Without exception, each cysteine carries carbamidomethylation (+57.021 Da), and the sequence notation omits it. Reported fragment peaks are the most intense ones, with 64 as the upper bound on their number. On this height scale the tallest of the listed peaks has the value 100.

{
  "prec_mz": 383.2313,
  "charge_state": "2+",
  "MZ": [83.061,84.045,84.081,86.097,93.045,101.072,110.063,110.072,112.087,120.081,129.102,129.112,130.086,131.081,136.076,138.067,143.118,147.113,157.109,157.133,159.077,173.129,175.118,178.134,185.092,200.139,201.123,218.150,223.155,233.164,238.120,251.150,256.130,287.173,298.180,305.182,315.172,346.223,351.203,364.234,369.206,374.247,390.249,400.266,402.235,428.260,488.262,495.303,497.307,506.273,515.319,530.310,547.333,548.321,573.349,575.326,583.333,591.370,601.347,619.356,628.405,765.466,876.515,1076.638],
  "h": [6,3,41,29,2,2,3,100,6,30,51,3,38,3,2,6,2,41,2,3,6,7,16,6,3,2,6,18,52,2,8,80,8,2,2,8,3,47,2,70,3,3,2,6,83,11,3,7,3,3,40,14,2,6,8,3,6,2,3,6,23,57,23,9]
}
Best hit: HLIPSAK, 0.90
Molecular formula: C35H60N10O9
Monoisotopic mass: 764.4545 Da
Intensity explained: 81%
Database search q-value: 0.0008
Species: Verticillium dahliae
Observed mass: 764.448 Da
Residues whose order the peaks leave open: none
Fragment ions: y1 147.113, y2 218.150, y3 305.182, y4 402.235, y5 515.319, y6 628.405, b2 251.150, b3 364.234, b5 548.321, b6 619.356, y1-18 129.102, y1-17 130.086, y2-18 200.139, y2-17 201.123, y3-18 287.173, y5-18 497.307, b3-18 346.223, b5-18 530.310, b6-18 601.347, a2 223.155, p 765.466, int(SA-28) 131.081, int(SA) 159.077, int(PS) 185.092, int(PSA-18) 238.120, int(PSA) 256.130, immonium K-17 84.081, immonium L/I 86.097, immonium H 110.072

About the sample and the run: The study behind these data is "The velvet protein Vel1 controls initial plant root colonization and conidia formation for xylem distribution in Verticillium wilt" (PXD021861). Origin (species): Verticillium dahliae JR2. Recorded for this sample: strain: JR2; material: mycelium; medium: potato dextrose medium; time: 72 h growth; extract: GFP-Trap affinity pull-down. Proteolysis was carried out with trypsin. Source instrument: Q Exactive HF. The peak lists were processed by MaxQuant, which moves fragments of known charge to their 1+ m/z.